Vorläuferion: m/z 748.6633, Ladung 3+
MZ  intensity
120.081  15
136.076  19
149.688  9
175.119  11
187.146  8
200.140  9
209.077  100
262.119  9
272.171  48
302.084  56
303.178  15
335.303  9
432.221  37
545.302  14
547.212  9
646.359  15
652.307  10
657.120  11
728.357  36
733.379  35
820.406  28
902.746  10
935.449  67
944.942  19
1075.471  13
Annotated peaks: 175.12 -> y1+, 303.18 -> y3+, 432.22 -> y4+, 545.30 -> y5+, 646.36 -> y6+, 733.38 -> y7+, 820.41 -> y8+, 935.45 -> y9+, 728.36 -> b6+, 1075.47 -> b9+, 120.08 -> b2-NH3++
Match: VRVDEEMTDSM[+15.9949]DSSTLEAGR (95%)
Calculated mass: 2242.9682 Da | Matched intensity: 47% | Bonds covered: 10 of 19 | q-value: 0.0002 | Observed mass: 2242.968 Da | Residues whose order the peaks leave open: V1-E6, M7-D9, S10-M11, A18-G19

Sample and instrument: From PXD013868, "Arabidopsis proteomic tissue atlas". Derived from Arabidopsis thaliana. Tissues homogenized, trypsin digested; full proteome fractionated by hydrophilic strong anion exchange (24 fractions), phosphopeptides IMAC-enriched and basic RP fractionated; native SEC (Superose 6, 80 fractions); DDA on Q Exactive HF. Sample conditions: strain: Columbia-0; genotype: wild type. Peptides were produced with trypsin as the protease. Instrument: Q Exactive HF (fragmentation by HCD).